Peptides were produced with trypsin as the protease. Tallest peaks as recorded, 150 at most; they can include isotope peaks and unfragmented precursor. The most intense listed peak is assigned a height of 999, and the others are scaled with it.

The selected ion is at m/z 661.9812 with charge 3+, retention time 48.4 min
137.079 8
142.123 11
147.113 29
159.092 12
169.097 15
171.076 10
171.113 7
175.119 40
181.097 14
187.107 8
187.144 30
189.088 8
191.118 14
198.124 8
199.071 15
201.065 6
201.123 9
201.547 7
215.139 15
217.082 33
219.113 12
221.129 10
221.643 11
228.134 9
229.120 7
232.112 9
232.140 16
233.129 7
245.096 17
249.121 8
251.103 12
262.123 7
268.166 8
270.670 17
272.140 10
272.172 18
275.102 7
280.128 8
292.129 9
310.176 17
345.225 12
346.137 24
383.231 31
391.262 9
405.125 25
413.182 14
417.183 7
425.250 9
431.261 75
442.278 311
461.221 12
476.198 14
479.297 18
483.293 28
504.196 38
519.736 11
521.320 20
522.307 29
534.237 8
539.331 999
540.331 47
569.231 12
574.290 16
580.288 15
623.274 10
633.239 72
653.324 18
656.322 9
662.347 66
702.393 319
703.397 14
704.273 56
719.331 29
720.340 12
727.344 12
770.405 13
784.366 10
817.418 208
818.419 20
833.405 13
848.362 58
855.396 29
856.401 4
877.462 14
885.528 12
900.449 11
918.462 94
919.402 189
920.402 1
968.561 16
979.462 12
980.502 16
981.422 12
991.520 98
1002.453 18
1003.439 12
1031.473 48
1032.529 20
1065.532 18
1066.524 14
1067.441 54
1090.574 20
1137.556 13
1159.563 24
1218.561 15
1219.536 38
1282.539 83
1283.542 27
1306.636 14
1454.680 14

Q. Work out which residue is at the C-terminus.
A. Arginine (R).

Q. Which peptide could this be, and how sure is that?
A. SKPM[Oxidation]C[Carbamidomethyl]VEAFTDYPPLGR
Reliability: 98%

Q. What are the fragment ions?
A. y5 at 539.331, y6 at 702.393, y4 at 442.278, y7 at 817.418, b8 at 919.402, y8 at 918.462, b11 at 1282.539, PM[Oxidation]C[Carbamidomethyl]VE internal at 633.239, b7 at 848.362, PM[Oxidation]C[Carbamidomethyl]VEA internal at 704.273, y5 M+1 at 540.331, y1 at 175.119, PM[Oxidation]C[Carbamidomethyl]V internal at 504.196, TD internal at 217.082, y5-NH3 at 522.307, b11 M+1 at 1283.542, PM[Oxidation]C[Carbamidomethyl] internal at 405.125, y7 M+1 at 818.419, y9 at 1065.532, PM[Oxidation] internal at 245.096, y2 at 232.140, TD-H2O internal at 199.071, AF-CO internal at 191.118, y6 M+1 at 703.397, y3 at 345.225, AF internal at 219.113, y8-H2O at 900.449, y4²⁺ at 221.643, b7-CH4SO at 784.366, FT-CO internal at 221.129, y4-NH3 at 425.250, VE-CO internal at 201.123, b2-H2O at 198.124, TD-CO internal at 189.088, PLG internal at 268.166, FT internal at 249.121, LG internal at 171.113, VE internal at 229.120, b8 M+1 at 920.402

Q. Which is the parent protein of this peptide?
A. Elongation factor 1-alpha (TEF, Q09069), residues 406 to 422.

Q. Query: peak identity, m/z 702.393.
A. m/z 702.393 is y6: the last 6 residues (YPPLGR), charge 1+.

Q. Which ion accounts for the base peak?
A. The ion y5 gives the peak at m/z 539.331; it corresponds to the last 5 residues (PPLGR), charge 1+.